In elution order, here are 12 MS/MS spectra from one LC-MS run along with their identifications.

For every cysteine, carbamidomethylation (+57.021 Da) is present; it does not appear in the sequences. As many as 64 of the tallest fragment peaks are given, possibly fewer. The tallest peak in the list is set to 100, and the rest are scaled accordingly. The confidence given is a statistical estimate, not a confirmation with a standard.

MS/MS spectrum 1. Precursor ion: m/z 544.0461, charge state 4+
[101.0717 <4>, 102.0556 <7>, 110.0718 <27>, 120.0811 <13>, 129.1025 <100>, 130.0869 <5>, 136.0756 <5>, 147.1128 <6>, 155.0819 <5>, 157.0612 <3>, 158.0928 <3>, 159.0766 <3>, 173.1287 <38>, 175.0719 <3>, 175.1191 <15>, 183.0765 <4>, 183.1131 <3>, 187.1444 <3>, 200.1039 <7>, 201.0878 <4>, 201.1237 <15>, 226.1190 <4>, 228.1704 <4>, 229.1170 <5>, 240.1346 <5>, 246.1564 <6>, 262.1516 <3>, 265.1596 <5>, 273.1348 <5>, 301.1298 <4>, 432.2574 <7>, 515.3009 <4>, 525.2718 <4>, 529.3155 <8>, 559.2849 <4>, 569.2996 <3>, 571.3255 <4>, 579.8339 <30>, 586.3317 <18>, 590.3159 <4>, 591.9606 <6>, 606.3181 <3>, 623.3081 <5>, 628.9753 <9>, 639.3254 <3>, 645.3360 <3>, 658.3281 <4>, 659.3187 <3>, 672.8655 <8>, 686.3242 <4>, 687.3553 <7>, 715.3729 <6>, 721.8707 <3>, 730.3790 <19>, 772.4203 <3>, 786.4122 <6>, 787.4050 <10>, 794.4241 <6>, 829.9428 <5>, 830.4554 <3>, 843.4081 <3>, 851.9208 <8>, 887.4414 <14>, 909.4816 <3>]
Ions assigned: 175.1191 [y1 +R]; 579.8339 [y9++]; 672.8655 [y11++ +AD]; 730.3790 [y12++ +D]; 794.4241 [y13++ +K]; 829.9428 [y14++ +A]; 606.3181 [y16+++ +SA]; 158.0928 [y1-NH3]; 571.3255 [y9-NH3++]; 721.8707 [y12-NH3++]; 101.0717 [Q immonium]; 102.0556 [E immonium]
Plausible peptides: {"KLDSAAKDADERIEKVQTR": "fairly confident"}

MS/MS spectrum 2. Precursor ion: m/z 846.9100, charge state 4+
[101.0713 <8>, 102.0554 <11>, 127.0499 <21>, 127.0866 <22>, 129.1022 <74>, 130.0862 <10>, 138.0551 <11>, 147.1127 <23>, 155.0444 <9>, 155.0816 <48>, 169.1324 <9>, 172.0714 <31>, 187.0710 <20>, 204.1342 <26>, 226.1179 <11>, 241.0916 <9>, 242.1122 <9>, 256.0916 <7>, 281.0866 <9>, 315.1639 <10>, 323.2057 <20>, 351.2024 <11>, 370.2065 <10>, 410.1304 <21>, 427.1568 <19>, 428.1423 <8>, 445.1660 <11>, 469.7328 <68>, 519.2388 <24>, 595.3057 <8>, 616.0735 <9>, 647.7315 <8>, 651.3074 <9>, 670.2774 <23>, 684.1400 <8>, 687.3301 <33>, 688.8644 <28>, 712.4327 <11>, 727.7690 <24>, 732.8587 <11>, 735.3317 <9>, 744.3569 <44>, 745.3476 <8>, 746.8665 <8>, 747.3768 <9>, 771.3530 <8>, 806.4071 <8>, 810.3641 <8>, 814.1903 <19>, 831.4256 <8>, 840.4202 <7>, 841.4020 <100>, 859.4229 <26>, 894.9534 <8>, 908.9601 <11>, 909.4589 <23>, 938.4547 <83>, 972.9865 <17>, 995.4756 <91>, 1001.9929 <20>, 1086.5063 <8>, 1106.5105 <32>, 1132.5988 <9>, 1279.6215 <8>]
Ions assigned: 147.1127 [y1 +K]; 204.1342 [y2 +G]; 519.2388 [y5 +GEE]; 687.3301 [y7 +PA]; 744.3569 [y8 +G]; 841.4020 [y9 +P]; 938.4547 [y10 +P]; 469.7328 [y10++]; 995.4756 [y11 +G]; 1279.6215 [y14 +GVQ]; 172.0714 [b2 +GN]; 445.1660 [b5 +SGE]; 670.2774 [b8 +PGA]; 129.1022 [y1-H2O]; 130.0862 [y1-NH3]; 315.1639 [y3-H2O]; 1106.5105 [y12-NH3]; 806.4071 [y18-H2O++]; 155.0444 [b2-NH3]; 241.0916 [b3-H2O]; 427.1568 [b5-H2O]; 428.1423 [b5-NH3]; 127.0866 [internal PG-CO]; 155.0816 [internal PG]; 187.0710 [internal GE]; 226.1179 [internal PGA]; 242.1122 [internal PGS]; 351.2024 [internal PGPV]; 370.2065 [internal PGSK]; 101.0713 [Q immonium]; 102.0554 [E immonium]
Plausible peptides: {"GNSGEPGAPGSKGDTGAKGEPGPVGVQGPPGPAGEEGK selected as M+1": "fairly confident"}

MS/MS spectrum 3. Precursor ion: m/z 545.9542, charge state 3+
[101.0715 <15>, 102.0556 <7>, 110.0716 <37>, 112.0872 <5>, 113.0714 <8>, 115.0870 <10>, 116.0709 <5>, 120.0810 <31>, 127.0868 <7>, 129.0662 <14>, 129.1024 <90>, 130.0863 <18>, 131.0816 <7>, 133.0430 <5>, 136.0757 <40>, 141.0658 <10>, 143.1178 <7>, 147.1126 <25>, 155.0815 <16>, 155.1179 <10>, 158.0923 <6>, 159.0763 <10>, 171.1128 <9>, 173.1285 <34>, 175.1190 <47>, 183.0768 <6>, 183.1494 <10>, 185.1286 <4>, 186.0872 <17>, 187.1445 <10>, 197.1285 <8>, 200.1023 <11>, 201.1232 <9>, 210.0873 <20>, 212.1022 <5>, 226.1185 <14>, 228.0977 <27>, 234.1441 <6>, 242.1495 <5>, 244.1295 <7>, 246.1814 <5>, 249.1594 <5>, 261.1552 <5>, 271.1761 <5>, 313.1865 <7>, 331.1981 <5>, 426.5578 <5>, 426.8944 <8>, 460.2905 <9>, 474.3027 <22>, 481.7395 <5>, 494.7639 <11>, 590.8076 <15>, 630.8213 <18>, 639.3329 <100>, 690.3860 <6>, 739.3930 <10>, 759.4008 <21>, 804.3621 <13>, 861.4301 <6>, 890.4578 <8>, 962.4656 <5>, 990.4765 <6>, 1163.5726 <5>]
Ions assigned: 175.1190 [y1 +R]; 474.3027 [y4 +SVI]; 590.8076 [y10++]; 639.3329 [y11++ +P]; 739.3930 [y13++ +SI]; 159.0763 [b2 +AS]; 158.0923 [y1-NH3]; 271.1761 [y2-NH3]; 1163.5726 [y10-NH3]; 630.8213 [y11-NH3++]; 141.0658 [b2-H2O]; 228.0977 [b3-H2O]; 131.0816 [a2]; 112.0872 [R-NH3 immonium]; 136.0757 [Y immonium]
Plausible peptides: {"ASSIPGYNRTDSVIR": "fairly confident"}

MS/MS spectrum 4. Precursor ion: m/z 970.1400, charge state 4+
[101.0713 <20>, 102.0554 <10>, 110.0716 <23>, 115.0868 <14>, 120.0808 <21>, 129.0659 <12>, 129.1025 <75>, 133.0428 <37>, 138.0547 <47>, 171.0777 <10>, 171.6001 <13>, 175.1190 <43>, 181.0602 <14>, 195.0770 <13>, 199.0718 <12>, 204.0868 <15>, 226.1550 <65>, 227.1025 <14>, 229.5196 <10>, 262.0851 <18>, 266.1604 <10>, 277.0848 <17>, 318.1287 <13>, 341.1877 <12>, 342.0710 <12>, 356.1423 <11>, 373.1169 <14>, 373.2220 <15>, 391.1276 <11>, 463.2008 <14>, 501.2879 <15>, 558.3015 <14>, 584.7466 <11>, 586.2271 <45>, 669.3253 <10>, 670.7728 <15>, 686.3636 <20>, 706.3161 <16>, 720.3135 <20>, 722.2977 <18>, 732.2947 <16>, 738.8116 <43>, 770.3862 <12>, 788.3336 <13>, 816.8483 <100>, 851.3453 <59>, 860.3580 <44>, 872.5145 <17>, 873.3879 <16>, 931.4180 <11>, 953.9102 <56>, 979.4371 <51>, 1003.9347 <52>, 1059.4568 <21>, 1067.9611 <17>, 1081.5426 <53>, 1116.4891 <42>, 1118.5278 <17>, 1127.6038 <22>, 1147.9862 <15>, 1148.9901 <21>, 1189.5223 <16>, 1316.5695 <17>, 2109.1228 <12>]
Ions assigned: 175.1190 [y1 +R]; 463.2008 [y3 +QC]; 722.2977 [y5 +CV]; 851.3453 [y6 +E]; 979.4371 [y7 +K]; 1116.4891 [y8 +H]; 1316.5695 [y10 +AE]; 738.8116 [y11++ +C]; 788.3336 [y12++ +V]; 816.8483 [y13++ +G]; 873.3879 [y14++ +L]; 1003.9347 [y16++ +TC]; 1067.9611 [y17++ +Q]; 1147.9862 [y18++ +C]; 262.0851 [b2 +CT]; 318.1287 [y2-NH3]; 1059.4568 [y17-NH3++]; 732.2947 [b6-NH3]; 860.3580 [b7-NH3]; 133.0428 [a1]; 226.1550 [internal PK]; 266.1604 [internal HK]; 373.1169 [internal TCE-H2O]; 373.2220 [internal PKF]; 391.1276 [internal TCE]; 558.3015 [internal PKFQG]; 101.0713 [Q immonium]; 102.0554 [E immonium]; 110.0716 [H immonium]; 120.0808 [F immonium]
Plausible peptides: {"CTDPKFQGQTCEMCQTCLGVCAEHKECVQCR": "fairly confident"}

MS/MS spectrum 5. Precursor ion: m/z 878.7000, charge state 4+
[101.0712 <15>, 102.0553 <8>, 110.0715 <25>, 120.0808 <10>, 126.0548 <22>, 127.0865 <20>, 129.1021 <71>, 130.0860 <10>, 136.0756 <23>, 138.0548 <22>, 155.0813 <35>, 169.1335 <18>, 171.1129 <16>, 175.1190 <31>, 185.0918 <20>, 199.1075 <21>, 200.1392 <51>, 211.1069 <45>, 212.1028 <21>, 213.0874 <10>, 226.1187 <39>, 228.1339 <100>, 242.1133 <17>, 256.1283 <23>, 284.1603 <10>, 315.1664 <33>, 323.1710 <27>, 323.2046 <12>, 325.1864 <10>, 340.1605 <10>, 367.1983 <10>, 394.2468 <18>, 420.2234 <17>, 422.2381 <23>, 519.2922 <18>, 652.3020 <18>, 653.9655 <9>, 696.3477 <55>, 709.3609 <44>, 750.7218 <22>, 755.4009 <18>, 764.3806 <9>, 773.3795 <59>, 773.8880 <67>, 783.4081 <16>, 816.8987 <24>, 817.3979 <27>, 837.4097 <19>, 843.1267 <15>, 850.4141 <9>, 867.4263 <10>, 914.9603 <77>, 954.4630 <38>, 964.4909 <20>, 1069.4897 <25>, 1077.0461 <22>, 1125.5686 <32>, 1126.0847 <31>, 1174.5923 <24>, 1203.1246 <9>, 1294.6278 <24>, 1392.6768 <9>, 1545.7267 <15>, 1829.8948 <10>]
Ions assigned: 175.1190 [y1 +R]; 709.3609 [y7]; 867.4263 [y9 +SA]; 954.4630 [y10 +S]; 1069.4897 [y11 +D]; 1294.6278 [y13 +PK]; 696.3477 [y14++ +P]; 773.3795 [y16++ +PG]; 816.8987 [y17++ +S]; 914.9603 [y19++ +PV]; 964.4909 [y20++ +V]; 1077.0461 [y22++ +PQ]; 1125.5686 [y23++ +P]; 750.7218 [y23+++]; 228.1339 [b2 +NL]; 315.1664 [b3 +S]; 850.4141 [y9-NH3]; 764.3806 [y16-H2O++]; 211.1069 [b2-NH3]; 1392.6768 [b29-H2O++]; 200.1392 [a2]; 127.0865 [internal GP-CO]; 155.0813 [internal GP]; 171.1129 [internal PT-CO]; 185.0918 [internal SP]; 199.1075 [internal PT]; 212.1028 [internal PN]; 226.1187 [internal PQ]; 242.1133 [internal SPG]; 256.1283 [internal PAS]; 284.1603 [internal PVS]; 323.1710 [internal PPQ]; 323.2046 [internal PPK]; 325.1864 [internal PQV]; 340.1605 [internal PNQ]; 367.1983 [internal PTPA]; 420.2234 [internal PPPQ]; 422.2381 [internal PPQV]; 519.2922 [internal PPPQV]; 101.0712 [Q immonium]; 102.0553 [E immonium]; 773.8880 [y16++ isotope]; 817.3979 [y17++ isotope]
Plausible peptides: {"NLSPTPASPNQGPPPQVPVSPGPPKDSSAPGGPPER selected as M+1": "fairly confident"}

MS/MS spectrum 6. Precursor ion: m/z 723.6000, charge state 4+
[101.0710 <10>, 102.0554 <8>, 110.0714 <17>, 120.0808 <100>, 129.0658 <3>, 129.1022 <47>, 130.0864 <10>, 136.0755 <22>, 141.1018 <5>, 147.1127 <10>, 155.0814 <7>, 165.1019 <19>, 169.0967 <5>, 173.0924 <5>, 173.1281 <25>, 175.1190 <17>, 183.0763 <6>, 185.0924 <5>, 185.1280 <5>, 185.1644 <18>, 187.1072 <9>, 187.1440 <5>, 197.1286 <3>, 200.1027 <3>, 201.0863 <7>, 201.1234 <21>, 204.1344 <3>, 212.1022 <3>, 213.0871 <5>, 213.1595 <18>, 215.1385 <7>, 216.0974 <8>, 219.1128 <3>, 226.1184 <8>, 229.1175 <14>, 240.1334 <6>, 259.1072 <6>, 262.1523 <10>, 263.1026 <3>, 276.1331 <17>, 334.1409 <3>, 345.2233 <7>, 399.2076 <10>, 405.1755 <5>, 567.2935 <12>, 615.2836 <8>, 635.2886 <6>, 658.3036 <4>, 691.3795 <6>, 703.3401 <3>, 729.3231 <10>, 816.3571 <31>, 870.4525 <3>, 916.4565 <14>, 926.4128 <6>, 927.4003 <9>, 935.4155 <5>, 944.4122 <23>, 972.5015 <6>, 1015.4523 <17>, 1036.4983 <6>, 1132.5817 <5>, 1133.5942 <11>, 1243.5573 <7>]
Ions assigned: 175.1190 [y1 +R]; 262.1523 [y2 +S]; 399.2076 [y3 +H]; 615.2836 [y5 +SE]; 729.3231 [y6 +N]; 816.3571 [y7 +S]; 944.4122 [y8 +Q]; 1015.4523 [y9 +A]; 1243.5573 [y11 +DL]; 276.1331 [b2 +FQ]; 405.1755 [b3 +E]; 916.4565 [b7]; 926.4128 [y8-H2O]; 927.4003 [y8-NH3]; 259.1072 [b2-NH3]; 173.0924 [internal EA-CO]; 173.1281 [internal TV-CO]; 183.0763 [internal EA-H2O]; 185.0924 [internal PS]; 185.1280 [internal LA]; 200.1027 [internal AQ]; 201.0863 [internal EA]; 201.1234 [internal TV]; 212.1022 [internal NP]; 216.0974 [internal QS]; 219.1128 [internal AF]; 229.1175 [internal VE]; 263.1026 [internal FD]; 334.1409 [internal AFD]; 101.0710 [Q immonium]; 102.0554 [E immonium]; 110.0714 [H immonium]; 120.0808 [F immonium]
Plausible peptides: {"FQELQRNPSTVEAFDLAQSNSEHSR selected as M+1": "fairly confident"}

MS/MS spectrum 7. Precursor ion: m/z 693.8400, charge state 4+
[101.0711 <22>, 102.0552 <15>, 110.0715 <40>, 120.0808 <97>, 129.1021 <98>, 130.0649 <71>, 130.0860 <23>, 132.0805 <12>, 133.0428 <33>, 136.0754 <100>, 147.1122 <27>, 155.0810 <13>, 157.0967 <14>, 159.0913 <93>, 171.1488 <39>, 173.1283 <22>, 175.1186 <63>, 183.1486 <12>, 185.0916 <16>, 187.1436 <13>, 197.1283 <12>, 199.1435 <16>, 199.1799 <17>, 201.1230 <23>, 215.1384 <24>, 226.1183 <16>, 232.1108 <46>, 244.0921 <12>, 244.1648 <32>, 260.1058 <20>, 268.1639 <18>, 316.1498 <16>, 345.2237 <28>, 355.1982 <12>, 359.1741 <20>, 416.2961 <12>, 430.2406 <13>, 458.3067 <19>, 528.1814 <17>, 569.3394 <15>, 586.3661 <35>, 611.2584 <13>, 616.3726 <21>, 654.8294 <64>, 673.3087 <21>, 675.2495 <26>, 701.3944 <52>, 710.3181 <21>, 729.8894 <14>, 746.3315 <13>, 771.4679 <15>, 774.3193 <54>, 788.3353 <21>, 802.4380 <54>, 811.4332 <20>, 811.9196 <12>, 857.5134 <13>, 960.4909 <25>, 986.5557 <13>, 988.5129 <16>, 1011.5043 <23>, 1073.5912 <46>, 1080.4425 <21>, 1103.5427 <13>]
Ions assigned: 175.1186 [y1 +R]; 345.2237 [y3 +GL]; 458.3067 [y4 +L]; 586.3661 [y5 +Q]; 701.3944 [y6 +D]; 802.4380 [y7 +T]; 988.5129 [y8 +W]; 1103.5427 [y9 +D]; 528.1814 [b5]; 675.2495 [b6 +F]; 774.3193 [b7 +V]; 569.3394 [y5-NH3]; 611.2584 [b6-CH4SO]; 710.3181 [b7-CH4SO]; 244.0921 [internal EGG]; 101.0711 [Q immonium]; 102.0552 [E immonium]; 110.0715 [H immonium]; 120.0808 [F immonium]; 159.0913 [W immonium]
Plausible peptides: {"M[Oxidation]EGGHFVPPGKTTAGSVDWTDQLGLR": "fairly confident"}

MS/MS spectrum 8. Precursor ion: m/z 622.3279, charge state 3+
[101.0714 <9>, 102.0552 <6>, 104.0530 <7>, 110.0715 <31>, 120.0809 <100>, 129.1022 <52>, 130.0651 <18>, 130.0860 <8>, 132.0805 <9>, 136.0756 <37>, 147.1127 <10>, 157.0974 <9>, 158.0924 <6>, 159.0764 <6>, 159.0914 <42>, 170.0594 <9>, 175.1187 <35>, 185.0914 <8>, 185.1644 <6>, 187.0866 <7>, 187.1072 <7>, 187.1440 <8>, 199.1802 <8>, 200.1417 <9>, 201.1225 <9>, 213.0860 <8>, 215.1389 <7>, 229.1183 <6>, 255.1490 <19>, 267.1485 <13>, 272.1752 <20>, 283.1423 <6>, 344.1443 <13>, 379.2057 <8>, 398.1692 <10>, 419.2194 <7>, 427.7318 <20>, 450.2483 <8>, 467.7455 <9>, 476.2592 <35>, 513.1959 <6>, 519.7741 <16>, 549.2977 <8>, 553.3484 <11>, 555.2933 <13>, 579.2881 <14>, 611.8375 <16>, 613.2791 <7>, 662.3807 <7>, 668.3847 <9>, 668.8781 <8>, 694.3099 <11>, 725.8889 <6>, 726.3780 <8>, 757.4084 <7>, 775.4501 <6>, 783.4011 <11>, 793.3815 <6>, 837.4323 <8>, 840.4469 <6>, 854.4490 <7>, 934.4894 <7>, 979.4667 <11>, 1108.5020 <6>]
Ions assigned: 175.1187 [y1 +R]; 757.4084 [y8]; 379.2057 [y8++]; 854.4490 [y9 +P]; 427.7318 [y9++]; 476.2592 [y10++ +P]; 519.7741 [y11++ +S]; 555.2933 [y12++ +A]; 611.8375 [y13++ +L]; 725.8889 [y15++ +DL]; 783.4011 [y16++ +D]; 158.0924 [y1-NH3]; 837.4323 [y9-NH3]; 419.2194 [y9-NH3++]; 934.4894 [y10-NH3]; 467.7455 [y10-NH3++]; 272.1752 [a2]; 344.1443 [internal LDD]; 159.0914 [W immonium]
Plausible peptides: {"WLDDLLASPPPSGGGARR": "confident"}

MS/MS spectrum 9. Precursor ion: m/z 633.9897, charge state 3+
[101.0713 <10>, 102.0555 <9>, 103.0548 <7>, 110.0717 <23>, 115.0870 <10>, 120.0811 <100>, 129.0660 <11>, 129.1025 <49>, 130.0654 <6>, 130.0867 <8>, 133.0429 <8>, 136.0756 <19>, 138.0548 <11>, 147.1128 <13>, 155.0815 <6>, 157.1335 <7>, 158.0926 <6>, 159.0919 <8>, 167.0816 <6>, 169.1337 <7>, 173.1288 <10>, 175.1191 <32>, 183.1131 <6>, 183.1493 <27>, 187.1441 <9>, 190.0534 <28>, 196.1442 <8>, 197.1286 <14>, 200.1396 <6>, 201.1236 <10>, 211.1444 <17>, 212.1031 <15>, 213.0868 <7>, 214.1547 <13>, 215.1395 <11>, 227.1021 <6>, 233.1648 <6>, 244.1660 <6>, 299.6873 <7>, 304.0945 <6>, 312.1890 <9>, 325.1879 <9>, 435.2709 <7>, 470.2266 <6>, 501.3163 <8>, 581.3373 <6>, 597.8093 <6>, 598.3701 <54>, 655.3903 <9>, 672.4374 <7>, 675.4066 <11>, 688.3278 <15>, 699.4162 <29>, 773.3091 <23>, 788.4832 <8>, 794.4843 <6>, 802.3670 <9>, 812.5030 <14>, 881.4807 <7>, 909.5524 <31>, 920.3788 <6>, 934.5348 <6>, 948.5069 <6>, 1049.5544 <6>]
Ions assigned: 175.1191 [y1 +R]; 501.3163 [y4 +NIV]; 598.3701 [y5 +P]; 299.6873 [y5++]; 699.4162 [y6 +T]; 812.5030 [y7 +L]; 909.5524 [y8 +P]; 190.0534 [b1 +[Acetyl]-M[Oxidation]]; 304.0945 [b2 +N]; 773.3091 [b6]; 920.3788 [b7 +F]; 158.0926 [y1-NH3]; 581.3373 [y5-NH3]; 794.4843 [y7-H2O]; 183.1493 [internal PL-CO]; 187.1441 [internal LT-CO]; 197.1286 [internal LT-H2O]; 211.1444 [internal PL]; 212.1031 [internal NP]; 215.1395 [internal LT]; 227.1021 [internal PE]; 325.1879 [internal PNI]; 470.2266 [internal PEKD]; 688.3278 [internal PEKDFA]; 102.0555 [E immonium]; 120.0811 [F immonium]
Plausible peptides: {"[Acetyl]-M[Oxidation]NPEKDFAPLTPNIVR": "fairly confident"}

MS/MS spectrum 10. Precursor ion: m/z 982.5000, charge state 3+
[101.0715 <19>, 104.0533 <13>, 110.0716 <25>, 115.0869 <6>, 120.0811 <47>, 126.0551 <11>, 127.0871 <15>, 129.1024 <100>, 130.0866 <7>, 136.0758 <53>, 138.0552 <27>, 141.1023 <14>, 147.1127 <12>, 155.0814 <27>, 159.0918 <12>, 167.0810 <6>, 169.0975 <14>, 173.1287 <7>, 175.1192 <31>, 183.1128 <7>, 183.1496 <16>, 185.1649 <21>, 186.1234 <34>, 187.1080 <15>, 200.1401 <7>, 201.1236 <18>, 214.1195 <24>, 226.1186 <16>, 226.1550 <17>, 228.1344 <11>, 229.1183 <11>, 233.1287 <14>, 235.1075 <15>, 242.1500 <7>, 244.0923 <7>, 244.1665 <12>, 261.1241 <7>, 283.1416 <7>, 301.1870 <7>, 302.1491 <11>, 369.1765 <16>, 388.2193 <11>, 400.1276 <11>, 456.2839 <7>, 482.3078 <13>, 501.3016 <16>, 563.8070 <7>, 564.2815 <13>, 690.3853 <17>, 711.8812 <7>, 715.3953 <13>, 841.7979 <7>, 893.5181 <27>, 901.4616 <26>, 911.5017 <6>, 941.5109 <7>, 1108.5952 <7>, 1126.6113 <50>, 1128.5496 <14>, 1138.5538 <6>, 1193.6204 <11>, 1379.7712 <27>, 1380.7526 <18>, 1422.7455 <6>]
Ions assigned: 147.1127 [y1 +K]; 244.1665 [y2 +P]; 301.1870 [y3 +G]; 388.2193 [y4 +S]; 501.3016 [y5 +I]; 715.3953 [y7 +VD]; 901.4616 [y9 +AD]; 1126.6113 [y11 +PK]; 563.8070 [y11++]; 235.1075 [b2 +FS]; 129.1024 [y1-H2O]; 130.0866 [y1-NH3]; 226.1550 [y2-H2O]; 242.1500 [y5-H2O++]; 1108.5952 [y11-H2O]; 302.1491 [internal PGF]; 104.0533 [M immonium]; 120.0811 [F immonium]
Plausible peptides: {"FSMPGFKAEGPEVDVNLPKADVDISGPK selected as M+1": "fairly confident"}

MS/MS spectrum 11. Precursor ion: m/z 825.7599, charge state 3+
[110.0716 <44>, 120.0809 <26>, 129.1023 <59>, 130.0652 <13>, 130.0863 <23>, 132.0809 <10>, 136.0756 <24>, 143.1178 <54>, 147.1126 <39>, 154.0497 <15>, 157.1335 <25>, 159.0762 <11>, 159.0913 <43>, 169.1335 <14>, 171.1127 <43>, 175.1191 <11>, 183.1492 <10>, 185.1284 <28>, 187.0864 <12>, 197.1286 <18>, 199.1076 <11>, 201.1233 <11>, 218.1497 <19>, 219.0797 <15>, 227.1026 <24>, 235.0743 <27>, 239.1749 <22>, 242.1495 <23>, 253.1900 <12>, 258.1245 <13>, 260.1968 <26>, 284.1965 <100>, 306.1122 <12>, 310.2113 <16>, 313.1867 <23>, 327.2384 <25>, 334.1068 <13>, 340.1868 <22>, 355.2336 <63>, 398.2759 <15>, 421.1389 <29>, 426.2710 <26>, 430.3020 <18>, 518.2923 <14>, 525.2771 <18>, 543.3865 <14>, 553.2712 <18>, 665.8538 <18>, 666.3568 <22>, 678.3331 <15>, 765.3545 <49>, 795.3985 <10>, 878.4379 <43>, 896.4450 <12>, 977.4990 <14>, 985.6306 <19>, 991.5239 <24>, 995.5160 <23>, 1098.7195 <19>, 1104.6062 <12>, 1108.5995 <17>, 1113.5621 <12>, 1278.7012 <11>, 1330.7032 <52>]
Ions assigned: 147.1126 [y1 +K]; 218.1497 [y2 +A]; 518.2923 [y5 +GKD]; 765.3545 [y7 +SC]; 878.4379 [y8 +L]; 991.5239 [y9 +L]; 1104.6062 [y10 +L]; 1330.7032 [y12 +PE]; 665.8538 [y12++]; 171.1127 [b2 +GI]; 284.1965 [b3 +L]; 355.2336 [b4 +A]; 129.1023 [y1-H2O]; 130.0863 [y1-NH3]; 201.1233 [y2-NH3]; 143.1178 [a2]; 327.2384 [a4]; 157.1335 [internal LA-CO]; 185.1284 [internal LA]; 199.1076 [internal PE-CO]; 219.0797 [internal M[Oxidation]A]; 227.1026 [internal PE]; 235.0743 [internal SM[Oxidation]]; 258.1245 [internal AW]; 306.1122 [internal SM[Oxidation]A]; 334.1068 [internal M[Oxidation]AD]; 340.1868 [internal PEL]; 421.1389 [internal SM[Oxidation]AD]; 159.0913 [W immonium]; 666.3568 [y12++ isotope]
Plausible peptides: {"GILAIAWSM[Oxidation]ADPELLLSCGKDAK": "confident"}

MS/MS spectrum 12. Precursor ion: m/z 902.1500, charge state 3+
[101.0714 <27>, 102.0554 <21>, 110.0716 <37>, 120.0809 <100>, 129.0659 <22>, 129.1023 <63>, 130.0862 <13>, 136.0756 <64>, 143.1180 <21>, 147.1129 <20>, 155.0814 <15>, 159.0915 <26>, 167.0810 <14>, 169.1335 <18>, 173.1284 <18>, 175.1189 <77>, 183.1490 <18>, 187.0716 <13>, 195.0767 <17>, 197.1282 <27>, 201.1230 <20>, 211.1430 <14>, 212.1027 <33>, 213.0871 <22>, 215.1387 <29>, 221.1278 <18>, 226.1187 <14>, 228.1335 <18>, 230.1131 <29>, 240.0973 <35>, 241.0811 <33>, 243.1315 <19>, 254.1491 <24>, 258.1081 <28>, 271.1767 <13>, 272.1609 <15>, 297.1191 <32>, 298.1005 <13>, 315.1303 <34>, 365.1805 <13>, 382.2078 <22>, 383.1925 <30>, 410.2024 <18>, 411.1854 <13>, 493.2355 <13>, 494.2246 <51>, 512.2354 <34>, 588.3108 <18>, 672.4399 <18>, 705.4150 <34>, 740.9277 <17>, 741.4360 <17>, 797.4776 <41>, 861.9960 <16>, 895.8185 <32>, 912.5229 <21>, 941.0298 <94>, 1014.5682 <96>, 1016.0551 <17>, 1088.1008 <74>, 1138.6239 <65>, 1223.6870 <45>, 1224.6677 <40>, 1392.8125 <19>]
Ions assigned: 175.1189 [y1 +R]; 672.4399 [y6]; 705.4150 [y12++]; 740.9277 [y13++ +A]; 797.4776 [y14++ +L]; 861.9960 [y15++ +E]; 912.5229 [y16++ +T]; 941.0298 [y17++ +G]; 1014.5682 [y18++ +F]; 1088.1008 [y19++ +F]; 1138.6239 [y20++ +T]; 1223.6870 [y22++ +GL]; 258.1081 [b2 +QE]; 315.1303 [b3 +G]; 271.1767 [y2-NH3]; 240.0973 [b2-H2O]; 241.0811 [b2-NH3]; 297.1191 [b3-H2O]; 298.1005 [b3-NH3]; 410.2024 [b4-H2O]; 411.1854 [b4-NH3]; 512.2354 [b5-NH3]; 101.0714 [a1]; 230.1131 [a2]; 895.8185 [precursor-H2O+++]; 169.1335 [internal PV-CO]; 173.1284 [internal SL-CO]; 187.0716 [internal EG]; 197.1282 [internal PV]; 201.1230 [internal SL]; 215.1387 [internal LT]; 254.1491 [internal GLT-H2O]; 272.1609 [internal GLT]; 102.0554 [E immonium]; 120.0809 [F immonium]; 741.4360 [y13++ isotope]
Plausible peptides: {"QEGLTFFGTELAPVRQQELASLLR selected as M+1": "fairly confident"}

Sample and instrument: Derived from Homo sapiens. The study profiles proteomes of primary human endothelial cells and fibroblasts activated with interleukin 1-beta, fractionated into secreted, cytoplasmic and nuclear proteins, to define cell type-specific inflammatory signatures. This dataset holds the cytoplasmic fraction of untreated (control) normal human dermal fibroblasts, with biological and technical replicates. Experimental condition: material: primary fibroblasts; treatment: untreated control; extract: cytoplasmic fraction; method: LC-MS/MS data-dependent, Q Exactive, label-free. Protein cleavage by trypsin. Frag. method: HCD.